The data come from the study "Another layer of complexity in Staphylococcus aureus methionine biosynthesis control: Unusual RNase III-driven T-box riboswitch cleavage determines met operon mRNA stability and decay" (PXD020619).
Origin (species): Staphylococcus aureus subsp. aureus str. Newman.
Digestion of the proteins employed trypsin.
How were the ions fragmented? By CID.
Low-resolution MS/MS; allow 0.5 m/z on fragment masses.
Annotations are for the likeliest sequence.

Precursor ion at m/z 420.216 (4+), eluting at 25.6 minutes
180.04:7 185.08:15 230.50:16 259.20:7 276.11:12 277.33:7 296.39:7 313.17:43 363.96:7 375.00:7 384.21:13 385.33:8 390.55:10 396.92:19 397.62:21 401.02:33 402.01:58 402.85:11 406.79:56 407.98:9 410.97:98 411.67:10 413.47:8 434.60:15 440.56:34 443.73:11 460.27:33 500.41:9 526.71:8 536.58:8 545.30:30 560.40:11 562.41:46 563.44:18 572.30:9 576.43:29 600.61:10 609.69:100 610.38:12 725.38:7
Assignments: 185.08 (y1), 313.17 (y2), 460.27 (y3), 402.01 (b7(2+)), 545.30 (b10(2+)), 363.96 (b10(3+)), 609.69 (b11(2+)), 572.30 (y4-17)
Match: VK(+8.01)SDNNK(+8.01)ATDEFQR(+10.01) (confidence 99%)
Formula: C50[13C]18H110N14[15N]8O26
Theoretical neutral mass: 1676.8328 Da
Explained intensity: 34%
Backbone bonds with an ion: 5 of 13
Residues whose order the peaks leave open: V1-K7, A8-D10